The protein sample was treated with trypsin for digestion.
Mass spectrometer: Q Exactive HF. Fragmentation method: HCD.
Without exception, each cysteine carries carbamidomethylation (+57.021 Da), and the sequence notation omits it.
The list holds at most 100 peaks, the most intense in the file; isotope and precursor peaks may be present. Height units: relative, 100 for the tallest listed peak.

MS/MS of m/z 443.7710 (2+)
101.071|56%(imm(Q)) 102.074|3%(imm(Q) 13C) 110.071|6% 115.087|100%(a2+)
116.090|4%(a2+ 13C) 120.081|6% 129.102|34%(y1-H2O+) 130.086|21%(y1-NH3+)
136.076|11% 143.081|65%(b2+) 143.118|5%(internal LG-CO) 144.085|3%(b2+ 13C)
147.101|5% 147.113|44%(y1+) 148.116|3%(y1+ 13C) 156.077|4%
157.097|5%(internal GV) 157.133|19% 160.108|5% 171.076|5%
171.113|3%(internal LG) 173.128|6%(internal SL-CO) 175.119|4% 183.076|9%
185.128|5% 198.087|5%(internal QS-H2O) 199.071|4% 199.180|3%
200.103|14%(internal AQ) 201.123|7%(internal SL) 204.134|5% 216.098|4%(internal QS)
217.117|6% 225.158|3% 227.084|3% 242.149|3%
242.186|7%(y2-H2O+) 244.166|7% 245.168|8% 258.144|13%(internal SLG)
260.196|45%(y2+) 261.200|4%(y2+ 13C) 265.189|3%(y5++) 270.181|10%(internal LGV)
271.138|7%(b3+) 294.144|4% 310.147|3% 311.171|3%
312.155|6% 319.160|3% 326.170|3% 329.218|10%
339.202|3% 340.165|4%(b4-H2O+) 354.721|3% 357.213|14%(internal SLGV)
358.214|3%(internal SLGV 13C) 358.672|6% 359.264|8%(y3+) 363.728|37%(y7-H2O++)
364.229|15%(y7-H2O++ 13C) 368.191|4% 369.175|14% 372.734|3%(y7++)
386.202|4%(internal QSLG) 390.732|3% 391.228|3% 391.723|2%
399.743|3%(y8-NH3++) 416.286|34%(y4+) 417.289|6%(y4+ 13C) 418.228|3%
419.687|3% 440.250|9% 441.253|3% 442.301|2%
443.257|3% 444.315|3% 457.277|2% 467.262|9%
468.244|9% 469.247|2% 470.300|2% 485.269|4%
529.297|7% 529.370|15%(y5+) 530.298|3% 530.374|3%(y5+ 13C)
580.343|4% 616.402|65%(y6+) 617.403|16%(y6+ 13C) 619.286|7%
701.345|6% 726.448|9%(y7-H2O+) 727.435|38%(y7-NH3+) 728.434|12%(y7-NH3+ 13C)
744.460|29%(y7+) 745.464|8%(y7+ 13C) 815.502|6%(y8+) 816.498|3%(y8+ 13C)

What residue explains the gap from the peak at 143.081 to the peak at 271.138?
The gap amounts to 128.057; the matching residue is glutamine (Q) at residue mass 128.059.

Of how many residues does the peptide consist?
Peptide length = 9 residues.

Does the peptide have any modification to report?
No, none.

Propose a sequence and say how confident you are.
1) AAQSLGVIK [99%]

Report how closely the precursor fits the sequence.
Since the calculated m/z is 443.7715, the error works out to -1.0 ppm.